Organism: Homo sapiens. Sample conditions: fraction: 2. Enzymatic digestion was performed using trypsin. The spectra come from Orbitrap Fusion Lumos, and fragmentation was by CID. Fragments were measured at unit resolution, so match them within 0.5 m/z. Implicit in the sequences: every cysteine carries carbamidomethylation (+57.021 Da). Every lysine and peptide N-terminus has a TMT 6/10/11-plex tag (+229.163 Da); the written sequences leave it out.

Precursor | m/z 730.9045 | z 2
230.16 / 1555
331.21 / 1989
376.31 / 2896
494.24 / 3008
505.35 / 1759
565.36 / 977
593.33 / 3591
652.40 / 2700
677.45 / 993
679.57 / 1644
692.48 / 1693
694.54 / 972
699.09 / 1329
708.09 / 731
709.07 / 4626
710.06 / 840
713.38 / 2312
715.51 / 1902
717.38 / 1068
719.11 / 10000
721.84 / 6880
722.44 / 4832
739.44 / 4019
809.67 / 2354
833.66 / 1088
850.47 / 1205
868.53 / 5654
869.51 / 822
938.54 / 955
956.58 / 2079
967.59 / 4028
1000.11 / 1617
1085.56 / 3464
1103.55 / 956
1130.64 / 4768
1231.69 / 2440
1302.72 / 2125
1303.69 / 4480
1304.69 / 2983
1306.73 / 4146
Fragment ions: 376.31: y1 +K, 505.35: y2 +E, 652.40: y3 +F, 739.44: y4 +S, 868.53: y5 +E, 967.59: y6 +V, 1130.64: y7 +Y, 331.21: b1 +T, 494.24: b2 +Y, 593.33: b3 +V, 956.58: b6 +ESF, 1085.56: b7 +E, 850.47: y5-18, 938.54: b6-18, 565.36: a3, 721.84: precursor-18^2+, 869.51: y5 iso1
Ranking:
1. TYVESFEK [99%]
Mods: only the fixed ones | Precursor error: -1.4 ppm | Intensity explained: 47% | Backbone bonds with an ion: 7 of 7 | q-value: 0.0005 | Protein: Protocadherin Fat 2 (FAT2, Q9NYQ8) | Position in protein: 50-57 | Taxon: Homo sapiens | Neutral mass: 1459.794 Da | Order taken from the database: none